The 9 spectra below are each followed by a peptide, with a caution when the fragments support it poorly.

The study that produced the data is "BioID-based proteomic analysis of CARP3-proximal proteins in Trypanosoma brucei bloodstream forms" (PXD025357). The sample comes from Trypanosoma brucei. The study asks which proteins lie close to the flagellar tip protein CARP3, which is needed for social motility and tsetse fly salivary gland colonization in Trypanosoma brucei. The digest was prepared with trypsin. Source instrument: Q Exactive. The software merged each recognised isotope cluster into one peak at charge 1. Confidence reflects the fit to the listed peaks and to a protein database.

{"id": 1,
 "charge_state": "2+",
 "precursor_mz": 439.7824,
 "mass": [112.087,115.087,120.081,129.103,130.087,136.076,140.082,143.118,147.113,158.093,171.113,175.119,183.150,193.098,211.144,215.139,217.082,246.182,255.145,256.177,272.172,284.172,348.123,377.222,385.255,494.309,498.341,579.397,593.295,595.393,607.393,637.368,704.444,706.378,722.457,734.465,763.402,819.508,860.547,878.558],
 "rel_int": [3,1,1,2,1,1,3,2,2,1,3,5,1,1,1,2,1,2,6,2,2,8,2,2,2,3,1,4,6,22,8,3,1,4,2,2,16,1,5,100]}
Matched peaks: [(175.119, "y1 +R"), (272.172, "y2 +P"), (385.255, "y3 +L"), (498.341, "y4 +L"), (595.393, "y5 +P"), (284.172, "b2 +[Formyl]-VR"), (494.309, "b4 +PL"), (607.393, "b5 +L"), (704.444, "b6 +P"), (158.093, "y1-NH3"), (255.145, "y2-NH3"), (734.465, "y6-NH3"), (256.177, "a2"), (579.397, "a5"), (878.558, "precursor"), (112.087, "imm R-NH3")]
Likeliest peptide: [Formyl]-VRPLLPR, 80%

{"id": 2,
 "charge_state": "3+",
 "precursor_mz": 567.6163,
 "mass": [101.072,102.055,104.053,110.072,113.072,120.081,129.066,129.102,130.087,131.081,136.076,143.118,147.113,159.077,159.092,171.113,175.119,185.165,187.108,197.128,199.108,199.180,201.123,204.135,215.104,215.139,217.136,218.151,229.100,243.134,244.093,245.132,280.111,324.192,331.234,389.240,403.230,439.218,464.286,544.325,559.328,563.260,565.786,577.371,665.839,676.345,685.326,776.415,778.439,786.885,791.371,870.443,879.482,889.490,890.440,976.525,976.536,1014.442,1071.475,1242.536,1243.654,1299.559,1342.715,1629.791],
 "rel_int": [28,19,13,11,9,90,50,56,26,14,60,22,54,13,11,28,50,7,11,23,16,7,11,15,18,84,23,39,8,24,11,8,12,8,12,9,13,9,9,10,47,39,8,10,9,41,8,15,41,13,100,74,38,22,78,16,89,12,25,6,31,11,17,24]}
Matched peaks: [(147.113, "y1 +K"), (218.151, "y2 +A"), (331.234, "y3 +I"), (559.328, "y5 +PM"), (565.786, "y9²⁺"), (1243.654, "y10 +L"), (1342.715, "y11 +V"), (786.885, "y13²⁺ +DD"), (1629.791, "y14 +G"), (129.066, "b2 +AG"), (244.093, "b3 +D"), (129.102, "y1-H2O"), (130.087, "y1-NH3"), (201.123, "y2-NH3"), (101.072, "a2"), (104.053, "imm M"), (110.072, "imm H"), (136.076, "imm Y")]
Likeliest peptide: AGDDVLVH[Carbamidomethyl]YDPMIAK, 65%

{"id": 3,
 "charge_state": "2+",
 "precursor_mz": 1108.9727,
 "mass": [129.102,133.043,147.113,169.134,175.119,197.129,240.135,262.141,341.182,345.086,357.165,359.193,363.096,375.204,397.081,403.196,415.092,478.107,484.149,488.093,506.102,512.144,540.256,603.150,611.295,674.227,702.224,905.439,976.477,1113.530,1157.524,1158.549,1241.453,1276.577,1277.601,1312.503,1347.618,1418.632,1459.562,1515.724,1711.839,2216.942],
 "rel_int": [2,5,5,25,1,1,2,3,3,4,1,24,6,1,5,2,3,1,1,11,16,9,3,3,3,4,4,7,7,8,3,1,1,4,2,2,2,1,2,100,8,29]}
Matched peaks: [(147.113, "y1 +K"), (262.141, "y2 +D"), (359.193, "y3 +P"), (905.439, "y8"), (976.477, "y9 +A"), (1113.530, "y10 +H"), (1276.577, "y11 +Y"), (1347.618, "y12 +A"), (1515.724, "y14 +PA"), (1711.839, "y16 +PV"), (506.102, "b4"), (603.150, "b5 +P"), (702.224, "b6 +V"), (1241.453, "b11"), (1312.503, "b12 +A"), (1459.562, "b13 +F"), (129.102, "y1-H2O"), (341.182, "y3-H2O"), (488.093, "b4-H2O"), (478.107, "a4"), (674.227, "a6"), (2216.942, "precursor"), (169.134, "int. PV-CO"), (197.129, "int. PV"), (240.135, "int. PAA"), (345.086, "int. DSC[Carbamidomethyl]-H2O"), (363.096, "int. DSC[Carbamidomethyl]"), (403.196, "int. PAAY"), (540.256, "int. PAAYH"), (611.295, "int. PAAYHA"), (133.043, "imm C(cam)")]
Likeliest peptide: C[Pyro-carbamidomethyl]DSC[Carbamidomethyl]PVPAAYHAFPSSQPDK, 70%

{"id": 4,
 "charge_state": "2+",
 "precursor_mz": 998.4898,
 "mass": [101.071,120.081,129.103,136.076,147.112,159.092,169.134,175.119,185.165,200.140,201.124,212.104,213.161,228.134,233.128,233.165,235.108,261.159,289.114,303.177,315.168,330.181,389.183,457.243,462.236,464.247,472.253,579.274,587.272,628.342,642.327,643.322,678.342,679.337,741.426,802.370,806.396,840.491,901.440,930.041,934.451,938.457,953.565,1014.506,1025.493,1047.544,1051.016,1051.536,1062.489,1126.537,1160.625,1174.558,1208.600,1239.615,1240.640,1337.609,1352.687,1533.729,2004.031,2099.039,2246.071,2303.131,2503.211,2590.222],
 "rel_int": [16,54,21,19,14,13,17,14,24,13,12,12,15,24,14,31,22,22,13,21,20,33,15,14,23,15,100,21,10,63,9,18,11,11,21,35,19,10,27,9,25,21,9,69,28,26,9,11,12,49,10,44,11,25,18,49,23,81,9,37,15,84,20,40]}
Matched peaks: [(147.112, "y1 +K"), (261.159, "y2 +N"), (472.253, "y4 +PN"), (587.272, "y5 +D"), (802.370, "y7 +NT"), (901.440, "y8 +V"), (1014.506, "y9 +I"), (1174.558, "y10 +C[Carbamidomethyl]"), (1337.609, "y11 +Y"), (1533.729, "y13 +PV"), (235.108, "b2 +FS"), (462.236, "b4 +LN"), (129.103, "y1-H2O"), (579.274, "y10-NH3²⁺"), (330.181, "b3-H2O"), (315.168, "int. SLN"), (120.081, "imm F"), (136.076, "imm Y")]
Likeliest peptide: FSLNPVYC[Carbamidomethyl]IVNTDPNNK with an M+1 precursor, 99%

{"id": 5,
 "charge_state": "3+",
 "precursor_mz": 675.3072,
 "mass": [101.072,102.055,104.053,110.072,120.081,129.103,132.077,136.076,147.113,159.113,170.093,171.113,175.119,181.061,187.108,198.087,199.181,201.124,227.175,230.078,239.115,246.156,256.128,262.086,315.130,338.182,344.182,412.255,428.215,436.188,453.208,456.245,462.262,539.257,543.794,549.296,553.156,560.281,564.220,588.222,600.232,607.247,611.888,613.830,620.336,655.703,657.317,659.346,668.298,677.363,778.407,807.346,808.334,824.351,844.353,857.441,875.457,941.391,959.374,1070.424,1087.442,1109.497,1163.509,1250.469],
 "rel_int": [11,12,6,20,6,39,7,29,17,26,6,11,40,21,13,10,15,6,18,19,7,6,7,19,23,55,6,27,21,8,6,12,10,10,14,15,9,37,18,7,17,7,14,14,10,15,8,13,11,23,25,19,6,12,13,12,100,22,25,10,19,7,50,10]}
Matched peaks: [(175.119, "y1 +R"), (539.257, "y4 +YNS"), (668.298, "y5 +E"), (941.391, "y8 +GSE"), (1070.424, "y9 +E"), (600.232, "y10²⁺ +E"), (129.103, "b2²⁺ +KK"), (102.055, "imm E"), (120.081, "imm F"), (136.076, "imm Y")]
Likeliest peptide: KKGYFAGAEEGSEEYNSR with an M+2 precursor, 80%

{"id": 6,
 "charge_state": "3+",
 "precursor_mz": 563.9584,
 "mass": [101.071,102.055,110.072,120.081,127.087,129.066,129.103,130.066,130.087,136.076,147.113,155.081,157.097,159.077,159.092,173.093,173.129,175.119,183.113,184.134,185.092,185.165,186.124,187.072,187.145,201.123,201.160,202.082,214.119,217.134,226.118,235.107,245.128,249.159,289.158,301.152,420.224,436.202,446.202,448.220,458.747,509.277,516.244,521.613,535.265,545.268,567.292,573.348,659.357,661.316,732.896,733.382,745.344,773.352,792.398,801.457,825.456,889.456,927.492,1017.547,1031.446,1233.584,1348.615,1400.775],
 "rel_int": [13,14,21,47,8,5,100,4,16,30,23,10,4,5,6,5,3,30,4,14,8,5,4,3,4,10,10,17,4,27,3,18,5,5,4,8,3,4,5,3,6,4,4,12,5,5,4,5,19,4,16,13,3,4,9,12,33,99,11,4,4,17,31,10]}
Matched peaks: [(175.119, "y1 +R"), (289.158, "y2 +N"), (436.202, "y3 +M[Oxidation]"), (535.265, "y4 +V"), (792.398, "y7 +SGL"), (889.456, "y8 +P"), (1017.547, "y9 +K"), (509.277, "y9²⁺"), (659.357, "y12²⁺ +SNV"), (732.896, "y13²⁺ +F"), (129.066, "b2 +AG"), (226.118, "b3 +P"), (825.456, "y8-CH4SO"), (101.071, "a2"), (301.152, "int. SNV"), (446.202, "int. PFSN"), (448.220, "int. FSNV"), (545.268, "int. PFSNV"), (120.081, "imm F")]
Likeliest peptide: AGPFSNVKPSGLVM[Oxidation]NR, 90%

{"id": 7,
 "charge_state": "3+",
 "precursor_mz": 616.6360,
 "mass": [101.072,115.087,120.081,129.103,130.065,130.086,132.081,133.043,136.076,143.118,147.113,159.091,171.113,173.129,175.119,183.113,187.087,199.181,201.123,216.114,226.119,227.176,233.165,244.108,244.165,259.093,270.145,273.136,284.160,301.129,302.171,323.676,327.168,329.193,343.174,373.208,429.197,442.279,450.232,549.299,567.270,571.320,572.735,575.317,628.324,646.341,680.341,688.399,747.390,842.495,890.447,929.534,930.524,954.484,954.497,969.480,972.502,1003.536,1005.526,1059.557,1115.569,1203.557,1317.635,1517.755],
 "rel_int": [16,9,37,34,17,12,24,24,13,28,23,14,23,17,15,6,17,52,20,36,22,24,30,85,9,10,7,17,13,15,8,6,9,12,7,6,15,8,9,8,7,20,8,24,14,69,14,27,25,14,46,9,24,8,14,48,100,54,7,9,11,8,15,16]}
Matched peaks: [(147.113, "y1 +K"), (646.341, "y6"), (323.676, "y6²⁺"), (747.390, "y7 +T"), (972.502, "y9 +PQ"), (244.108, "b2 +GW"), (343.174, "b3 +V"), (129.103, "y1-H2O"), (130.086, "y1-NH3"), (302.171, "y3-NH3"), (954.484, "y9-H2O"), (216.114, "a2"), (327.168, "int. PQT"), (373.208, "int. TSLA"), (429.197, "int. TPET"), (101.072, "imm Q"), (133.043, "imm C(cam)"), (159.091, "imm W")]
Likeliest peptide: GWVTSLAC[Carbamidomethyl]PQTPETATK with an M+1 precursor, 90%

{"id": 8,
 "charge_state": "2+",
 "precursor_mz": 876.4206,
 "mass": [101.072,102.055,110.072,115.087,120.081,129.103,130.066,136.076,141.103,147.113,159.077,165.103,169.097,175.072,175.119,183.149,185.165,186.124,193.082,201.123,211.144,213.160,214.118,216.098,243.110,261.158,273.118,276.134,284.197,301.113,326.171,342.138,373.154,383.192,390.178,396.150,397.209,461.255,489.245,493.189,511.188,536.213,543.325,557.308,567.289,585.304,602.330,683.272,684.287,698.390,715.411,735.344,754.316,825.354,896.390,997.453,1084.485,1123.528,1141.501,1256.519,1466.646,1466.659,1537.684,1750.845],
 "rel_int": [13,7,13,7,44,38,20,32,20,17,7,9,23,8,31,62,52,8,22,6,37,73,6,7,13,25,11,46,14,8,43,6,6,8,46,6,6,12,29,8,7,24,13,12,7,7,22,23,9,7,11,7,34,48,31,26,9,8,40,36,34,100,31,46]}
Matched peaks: [(147.113, "y1 +K"), (261.158, "y2 +N"), (536.213, "y4 +C[Carbamidomethyl]D"), (683.272, "y5 +F"), (754.316, "y6 +A"), (825.354, "y7 +A"), (896.390, "y8 +A"), (997.453, "y9 +T"), (1084.485, "y10 +S"), (1141.501, "y11 +G"), (1256.519, "y12 +D"), (1466.659, "y14 +PL"), (1537.684, "y15 +A"), (213.160, "b2 +IV"), (284.197, "b3 +A"), (129.103, "y1-H2O"), (185.165, "a2"), (141.103, "int. AP-CO"), (169.097, "int. AP"), (183.149, "int. PL-CO"), (211.144, "int. PL"), (214.118, "int. AAA"), (326.171, "int. PLD"), (383.192, "int. PLDG"), (397.209, "int. APLD"), (120.081, "imm F")]
Likeliest peptide: IVAPLDGSTAAAFC[Carbamidomethyl]DNK with an M+2 precursor, 90%

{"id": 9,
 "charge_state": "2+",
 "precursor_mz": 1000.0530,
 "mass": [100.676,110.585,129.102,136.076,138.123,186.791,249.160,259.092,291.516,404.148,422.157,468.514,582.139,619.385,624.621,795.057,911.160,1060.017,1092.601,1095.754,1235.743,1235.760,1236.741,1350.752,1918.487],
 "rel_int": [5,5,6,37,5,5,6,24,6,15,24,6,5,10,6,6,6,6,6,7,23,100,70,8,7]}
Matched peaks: [(1235.743, "y12"), (1350.752, "y13 +D"), (259.092, "b2 +EE"), (422.157, "b3 +Y"), (404.148, "b3-H2O"), (136.076, "imm Y"), (1236.741, "y12 13C")]
Likeliest peptide: EEYILDPPLATLQGLAVR with an M+1 precursor, 60%